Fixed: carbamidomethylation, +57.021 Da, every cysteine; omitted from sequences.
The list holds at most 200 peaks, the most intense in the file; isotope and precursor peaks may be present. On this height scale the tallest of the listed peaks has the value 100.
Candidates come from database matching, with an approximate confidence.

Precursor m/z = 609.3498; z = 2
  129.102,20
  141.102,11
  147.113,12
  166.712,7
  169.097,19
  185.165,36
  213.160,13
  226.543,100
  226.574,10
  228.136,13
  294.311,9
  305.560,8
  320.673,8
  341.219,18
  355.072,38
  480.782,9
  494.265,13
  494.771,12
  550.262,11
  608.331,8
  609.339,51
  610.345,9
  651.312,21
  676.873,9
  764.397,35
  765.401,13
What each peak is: 147.113 y1; 550.262 y4; 651.312 y5; 764.397 y6; 213.160 b2; 341.219 b3; 129.102 y1-H2O; 494.265 y8-H2O^2; 185.165 a2; 494.771 y8-H2O^2 isotope; 765.401 y6 isotope
Top hit: IVQILTM[+15.9949]QQK
Estimated confidence: secure
Other candidates: none
Modifications: oxidation on M7; Chemical formula: C53H96N14O16S; Theoretical neutral mass: 1216.6849 Da; Matched intensity: 40%; Cleavages seen: 6 of 9; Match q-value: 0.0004; Source protein: Bax inhibitor family protein (FOMPIDRAFT_1023245, S8EEA3); Location: 323-332; Order not fixed by the main ion series: I1-V2, M7-Q9

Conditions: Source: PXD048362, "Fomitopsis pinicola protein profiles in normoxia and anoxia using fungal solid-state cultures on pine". Species sampled: Fomitopsis pinicola. Protease for the digest: trypsin. Run on Orbitrap Exploris 480.